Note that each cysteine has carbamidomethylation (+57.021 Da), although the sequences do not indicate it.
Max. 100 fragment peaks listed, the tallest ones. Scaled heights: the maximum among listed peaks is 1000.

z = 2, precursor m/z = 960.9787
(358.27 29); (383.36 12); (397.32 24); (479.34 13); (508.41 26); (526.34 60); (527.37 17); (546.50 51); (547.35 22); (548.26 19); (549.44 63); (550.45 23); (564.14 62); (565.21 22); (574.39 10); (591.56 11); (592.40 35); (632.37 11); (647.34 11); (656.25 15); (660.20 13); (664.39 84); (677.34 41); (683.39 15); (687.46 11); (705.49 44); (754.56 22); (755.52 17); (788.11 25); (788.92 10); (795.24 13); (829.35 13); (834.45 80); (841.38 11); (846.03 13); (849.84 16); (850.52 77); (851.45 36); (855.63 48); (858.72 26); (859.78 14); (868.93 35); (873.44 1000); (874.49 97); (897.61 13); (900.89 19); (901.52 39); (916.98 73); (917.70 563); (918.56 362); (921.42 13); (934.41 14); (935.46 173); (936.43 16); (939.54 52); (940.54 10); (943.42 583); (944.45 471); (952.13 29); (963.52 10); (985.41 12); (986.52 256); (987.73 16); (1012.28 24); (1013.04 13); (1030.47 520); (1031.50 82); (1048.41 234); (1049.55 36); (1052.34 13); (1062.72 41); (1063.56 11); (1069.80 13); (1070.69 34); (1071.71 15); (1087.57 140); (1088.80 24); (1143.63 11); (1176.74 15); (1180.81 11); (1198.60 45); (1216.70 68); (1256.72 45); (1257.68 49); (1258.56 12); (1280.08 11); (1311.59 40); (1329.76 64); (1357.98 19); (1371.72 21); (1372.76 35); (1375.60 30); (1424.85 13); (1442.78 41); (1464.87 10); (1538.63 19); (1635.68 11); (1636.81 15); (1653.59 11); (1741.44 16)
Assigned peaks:
873.44,y7
986.52,y8
1087.57,y9
1216.70,y10
1329.76,y11
1442.78,y12
592.40,b5
705.49,b6
834.45,b7
935.46,b8
1048.41,b9
1375.60,b12
1198.60,y10-H2O
1311.59,y11-H2O
677.34,a6
952.13,precursor-H2O²⁺
874.49,y7 isotope
936.43,b8 isotope
1049.55,b9 isotope
Putative peptide: DSYLILETLPTEYDSR(+6), 98%
Modified residues: a heavy SILAC label on R16; Molecular formula: C79[13C]6H131N19O31; Matched intensity: 36%; Backbone bonds with an ion: 7 of 15; Species: Mus musculus; Measured neutral mass: 1919.943 Da; Residues the ladder does not order: D1-L4, P10-E12, Y13-R16

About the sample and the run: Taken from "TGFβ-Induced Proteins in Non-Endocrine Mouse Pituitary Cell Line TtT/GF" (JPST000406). The sample was sourced from Mus musculus. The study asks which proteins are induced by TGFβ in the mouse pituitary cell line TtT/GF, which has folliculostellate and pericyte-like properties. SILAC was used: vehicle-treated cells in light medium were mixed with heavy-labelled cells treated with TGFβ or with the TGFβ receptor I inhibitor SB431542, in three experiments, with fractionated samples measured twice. The sample: strain: TtT/GF; material: cultured cells; silac mix: vehicle (light) and SB431542 TGFβ receptor I inhibitor (heavy); fraction: fraction 1. Digest: trypsin. Instrument of acquisition: LTQ Orbitrap. MS2 resolution: low (0.5 m/z tolerance).